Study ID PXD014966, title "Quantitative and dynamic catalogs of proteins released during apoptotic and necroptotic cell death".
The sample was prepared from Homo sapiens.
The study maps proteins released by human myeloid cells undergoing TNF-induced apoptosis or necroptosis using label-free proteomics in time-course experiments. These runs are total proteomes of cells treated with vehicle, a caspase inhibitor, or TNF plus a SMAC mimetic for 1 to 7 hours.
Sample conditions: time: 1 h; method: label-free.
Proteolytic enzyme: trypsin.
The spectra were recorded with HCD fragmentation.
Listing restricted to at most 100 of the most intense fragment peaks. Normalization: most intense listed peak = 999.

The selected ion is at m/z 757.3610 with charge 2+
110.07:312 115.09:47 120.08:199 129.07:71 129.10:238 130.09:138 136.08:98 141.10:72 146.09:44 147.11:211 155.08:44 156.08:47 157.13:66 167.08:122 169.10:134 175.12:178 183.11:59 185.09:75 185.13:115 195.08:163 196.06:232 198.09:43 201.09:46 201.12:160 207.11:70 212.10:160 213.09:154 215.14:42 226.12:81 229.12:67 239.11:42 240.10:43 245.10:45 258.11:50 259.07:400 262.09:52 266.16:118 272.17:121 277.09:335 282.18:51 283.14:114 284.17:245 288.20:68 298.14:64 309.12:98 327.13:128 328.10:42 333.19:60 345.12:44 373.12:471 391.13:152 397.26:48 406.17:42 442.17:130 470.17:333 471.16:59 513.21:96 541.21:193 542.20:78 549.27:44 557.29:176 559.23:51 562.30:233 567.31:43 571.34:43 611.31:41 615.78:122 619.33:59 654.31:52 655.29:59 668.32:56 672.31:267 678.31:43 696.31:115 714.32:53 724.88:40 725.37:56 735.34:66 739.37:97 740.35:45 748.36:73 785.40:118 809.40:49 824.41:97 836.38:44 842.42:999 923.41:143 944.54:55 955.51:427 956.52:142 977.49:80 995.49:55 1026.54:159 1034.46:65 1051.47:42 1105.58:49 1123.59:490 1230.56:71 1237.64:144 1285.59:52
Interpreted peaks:
147.11,y1
284.17,y2
397.26,y3
557.29,y4
785.40,y6
955.51,y8
1026.54,y9
1123.59,y10
562.30,y10 2+
1237.64,y11
619.33,y11 2+
277.09,b2
391.13,b3
559.23,b5
672.31,b6
842.42,b8
1230.56,b11
129.10,y1-H2O
130.09,y1-NH3
266.16,y2-H2O
654.31,y5-H2O
1105.58,y10-H2O
213.09,b2-CH4SO
259.07,b2-H2O
327.13,b3-CH4SO
373.12,b3-H2O
470.17,b4-H2O
471.16,b4-NH3
541.21,b5-H2O
542.20,b5-NH3
655.29,b6-NH3
824.41,b8-H2O
748.36,precursor-H2O 2+
141.10,PA-CO internal
157.13,AL-CO internal
169.10,PA internal
185.13,AL internal
212.10,NP internal
262.09,M[+15.9949]N internal
282.18,PAL internal
283.14,NPA internal
110.07,imm H
Sequence: EM[+15.9949]NPALGIDC[+57.0215]LHK
ID confidence: confident, 99%
Other candidates: none close
Calculated mass: 1512.7065 Da; Precursor error: +0.6 ppm; Bonds covered: 11 of 12; Source protein: T-complex protein 1 subunit epsilon (CCT5, P48643); Position in protein: 484-496; Species: Homo sapiens; Measured neutral mass: 1512.707 Da; Order not shown by the fragments: E1-M2
Probable second peptide in the scan: EVSFQSTGESEWK, 2+, precursor 757.34. Ions: b2 229.12, y2 333.19, y4 549.27, b6 678.31, b8 836.38, y8 923.41, y9 1051.47